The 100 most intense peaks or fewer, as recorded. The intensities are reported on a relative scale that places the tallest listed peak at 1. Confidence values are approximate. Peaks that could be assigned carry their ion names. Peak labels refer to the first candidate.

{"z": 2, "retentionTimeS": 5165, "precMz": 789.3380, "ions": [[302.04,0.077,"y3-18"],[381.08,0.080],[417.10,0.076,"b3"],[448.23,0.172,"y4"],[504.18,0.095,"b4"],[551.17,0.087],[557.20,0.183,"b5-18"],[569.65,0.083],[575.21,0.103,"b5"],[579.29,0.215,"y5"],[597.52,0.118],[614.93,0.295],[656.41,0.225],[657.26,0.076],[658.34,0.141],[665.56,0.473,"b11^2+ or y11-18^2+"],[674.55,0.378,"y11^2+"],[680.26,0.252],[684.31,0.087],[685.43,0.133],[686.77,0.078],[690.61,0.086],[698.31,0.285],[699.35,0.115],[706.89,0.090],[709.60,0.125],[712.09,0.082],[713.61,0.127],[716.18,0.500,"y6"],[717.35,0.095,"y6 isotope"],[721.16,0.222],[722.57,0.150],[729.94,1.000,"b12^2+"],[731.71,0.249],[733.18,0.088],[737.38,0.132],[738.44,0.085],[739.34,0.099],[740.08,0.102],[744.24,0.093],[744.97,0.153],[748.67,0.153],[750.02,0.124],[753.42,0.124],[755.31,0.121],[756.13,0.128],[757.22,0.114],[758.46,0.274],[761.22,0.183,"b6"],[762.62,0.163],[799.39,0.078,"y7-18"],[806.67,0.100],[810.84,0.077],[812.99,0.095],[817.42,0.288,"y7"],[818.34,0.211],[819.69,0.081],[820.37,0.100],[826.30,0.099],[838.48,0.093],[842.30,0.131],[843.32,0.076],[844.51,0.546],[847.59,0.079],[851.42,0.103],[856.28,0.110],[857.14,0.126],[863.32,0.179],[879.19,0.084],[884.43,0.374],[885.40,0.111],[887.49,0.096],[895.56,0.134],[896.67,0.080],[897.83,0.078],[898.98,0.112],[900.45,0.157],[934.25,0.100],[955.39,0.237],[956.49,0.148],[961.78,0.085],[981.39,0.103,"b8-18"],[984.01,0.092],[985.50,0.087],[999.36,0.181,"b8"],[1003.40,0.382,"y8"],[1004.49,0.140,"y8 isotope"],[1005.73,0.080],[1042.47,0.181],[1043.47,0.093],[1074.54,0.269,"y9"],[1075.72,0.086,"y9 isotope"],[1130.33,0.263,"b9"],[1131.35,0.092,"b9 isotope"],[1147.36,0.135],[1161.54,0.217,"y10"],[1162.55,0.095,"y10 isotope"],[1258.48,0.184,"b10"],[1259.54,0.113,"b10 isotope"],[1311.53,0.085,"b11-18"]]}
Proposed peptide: DDWSAWTHMKAET [almost certain]
Modified residues: none | Formula: C69H96N18O23S | Error: -0.1 ppm | Bond coverage: 10 of 12 | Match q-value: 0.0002 | Stretches of unproven order: A11-E12

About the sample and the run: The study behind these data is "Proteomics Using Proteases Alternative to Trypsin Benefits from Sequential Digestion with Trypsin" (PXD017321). Derived from Schizosaccharomyces pombe OY26. Sample conditions: strain: oy26; material: whole cell lysate; extract: in-gel digest with AspN. Digestion was done with Asp-N. Instrument: LTQ Orbitrap Elite (fragmentation by CID). Fragments were measured at unit resolution, so match them within 0.5 m/z.